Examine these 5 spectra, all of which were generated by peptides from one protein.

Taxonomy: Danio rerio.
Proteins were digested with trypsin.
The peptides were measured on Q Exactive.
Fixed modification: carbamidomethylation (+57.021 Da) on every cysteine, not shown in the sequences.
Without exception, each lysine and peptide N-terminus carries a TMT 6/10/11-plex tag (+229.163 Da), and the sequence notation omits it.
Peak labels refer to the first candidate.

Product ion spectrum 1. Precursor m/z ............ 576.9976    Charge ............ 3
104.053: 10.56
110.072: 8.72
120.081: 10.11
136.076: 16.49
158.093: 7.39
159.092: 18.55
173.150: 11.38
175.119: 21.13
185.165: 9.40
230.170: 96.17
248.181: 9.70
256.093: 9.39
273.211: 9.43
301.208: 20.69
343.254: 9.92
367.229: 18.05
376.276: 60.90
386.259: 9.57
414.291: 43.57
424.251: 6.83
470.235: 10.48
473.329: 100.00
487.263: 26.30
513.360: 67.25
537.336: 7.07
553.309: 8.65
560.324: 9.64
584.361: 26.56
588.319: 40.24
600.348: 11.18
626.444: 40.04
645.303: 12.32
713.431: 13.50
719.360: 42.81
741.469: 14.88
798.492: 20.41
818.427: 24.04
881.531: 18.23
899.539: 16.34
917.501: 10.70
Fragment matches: 230.170 -> whole tag | 719.360 -> b4 | 588.319 -> b3 | 487.263 -> y4 | 818.427 -> b5 | 175.119 -> y1 | 713.431 -> y6 | 600.348 -> y5 | 917.501 -> b6 | 104.053 -> Imm-M | 470.235 -> y4-NH3 | 560.324 -> a3 | 158.093 -> y1-NH3
Assignment: ETQMVVVILPTNR [99%]

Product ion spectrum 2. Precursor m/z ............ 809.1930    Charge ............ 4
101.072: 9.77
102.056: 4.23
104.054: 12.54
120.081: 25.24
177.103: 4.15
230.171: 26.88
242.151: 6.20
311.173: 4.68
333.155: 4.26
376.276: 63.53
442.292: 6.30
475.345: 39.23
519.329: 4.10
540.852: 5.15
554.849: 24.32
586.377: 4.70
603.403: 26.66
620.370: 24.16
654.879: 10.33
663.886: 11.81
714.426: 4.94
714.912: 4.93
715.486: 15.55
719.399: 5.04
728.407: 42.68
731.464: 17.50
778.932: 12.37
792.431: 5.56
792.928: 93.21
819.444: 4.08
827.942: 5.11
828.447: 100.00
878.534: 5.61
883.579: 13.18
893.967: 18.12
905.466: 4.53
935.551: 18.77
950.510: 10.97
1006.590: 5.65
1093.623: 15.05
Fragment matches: 828.447 -> b12^2+ | 792.928 -> b11^2+ | 376.276 -> y1 | 728.407 -> b10^2+ | 475.345 -> y2 | 230.171 -> whole tag | 603.403 -> y3 | 120.081 -> Imm-F | 554.849 -> b7^2+ | 620.370 -> b8^2+ | 935.551 -> y6 | 893.967 -> b13^2+ | 731.464 -> y4 | 715.486 -> b2 | 1093.623 -> y8 | 883.579 -> b4 | 104.054 -> Imm-M | 663.886 -> b9^2+ | 950.510 -> b14^2+ | 654.879 -> b9-H2O^2+ | 101.072 -> Imm-Q | 442.292 -> b4^2+ | 242.151 -> internal LQ | 1006.590 -> y7 | 878.534 -> y5 | 719.399 -> b10-H2O^2+ | 586.377 -> y3-NH3 | 333.155 -> internal GFQ | 102.056 -> Imm-E | 519.329 -> b6^2+ | 819.444 -> b12-H2O^2+
Assignment: QKPAPGAMSEEAMLQISAGFQQVK [99%]

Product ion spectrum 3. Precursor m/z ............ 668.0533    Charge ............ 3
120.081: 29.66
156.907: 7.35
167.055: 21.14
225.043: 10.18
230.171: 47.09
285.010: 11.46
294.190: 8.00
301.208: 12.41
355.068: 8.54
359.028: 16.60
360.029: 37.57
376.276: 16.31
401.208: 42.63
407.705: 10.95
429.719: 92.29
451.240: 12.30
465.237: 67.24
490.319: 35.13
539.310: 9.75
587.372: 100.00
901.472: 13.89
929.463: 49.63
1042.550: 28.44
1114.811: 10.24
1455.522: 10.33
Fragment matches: 587.372 -> y3 | 429.719 -> b6^2+ | 465.237 -> b7^2+ | 929.463 -> b7 | 230.171 -> whole tag | 401.208 -> b5^2+ | 490.319 -> y2 | 120.081 -> Imm-F | 1042.550 -> b8 | 376.276 -> y1 | 901.472 -> a7 | 301.208 -> b1 | 539.310 -> b3 | 294.190 -> y3^2+
Assignment: AHTFDGAILFLPNK [99%]

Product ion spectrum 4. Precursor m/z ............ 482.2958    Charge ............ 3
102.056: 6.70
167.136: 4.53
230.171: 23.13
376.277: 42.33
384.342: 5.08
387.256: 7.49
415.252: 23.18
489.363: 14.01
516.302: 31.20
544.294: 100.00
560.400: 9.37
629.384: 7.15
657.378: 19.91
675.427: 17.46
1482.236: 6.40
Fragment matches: 544.294 -> b3 | 376.277 -> y1 | 516.302 -> a3 | 415.252 -> b2 | 230.171 -> whole tag | 657.378 -> b4 | 675.427 -> y4 | 489.363 -> y2 | 560.400 -> y3 | 387.256 -> a2 | 629.384 -> a4 | 102.056 -> Imm-E
Assignment: GQEIIDALK [99%]

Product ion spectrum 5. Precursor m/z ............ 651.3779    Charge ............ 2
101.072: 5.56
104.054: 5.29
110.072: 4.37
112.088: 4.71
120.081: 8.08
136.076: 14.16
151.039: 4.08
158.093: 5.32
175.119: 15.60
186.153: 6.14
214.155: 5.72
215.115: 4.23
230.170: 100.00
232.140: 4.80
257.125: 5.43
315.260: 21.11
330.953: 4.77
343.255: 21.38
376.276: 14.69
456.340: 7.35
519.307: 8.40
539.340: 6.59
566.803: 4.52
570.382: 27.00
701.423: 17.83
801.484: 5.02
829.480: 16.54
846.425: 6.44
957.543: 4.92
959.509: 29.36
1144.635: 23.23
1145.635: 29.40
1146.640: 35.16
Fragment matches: 230.170 -> whole tag | 959.509 -> y8 | 570.382 -> b3 | 343.255 -> b1 | 315.260 -> a1 | 701.423 -> b4 | 829.480 -> b5 | 175.119 -> y1 | 456.340 -> b2 | 846.425 -> y7 | 101.072 -> Imm-Q | 158.093 -> y1-NH3 | 104.054 -> Imm-M | 801.484 -> a5 | 957.543 -> b6 | 232.140 -> y2 | 112.088 -> Imm-R-NH3 | 215.115 -> y2-NH3
Assignment: ILNMQQIGR [99%]

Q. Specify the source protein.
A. Piwi-like protein 1 (piwil1, Q8UVX0).

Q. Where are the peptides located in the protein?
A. QKPAPGAMSEEAMLQISAGFQQVK (50-73), AHTFDGAILFLPNK (158-171), ILNMQQIGR (220-228), ETQMVVVILPTNR (549-561), GQEIIDALK (665-673).

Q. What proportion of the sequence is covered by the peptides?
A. Together they cover 69 out of 858 residues (8%).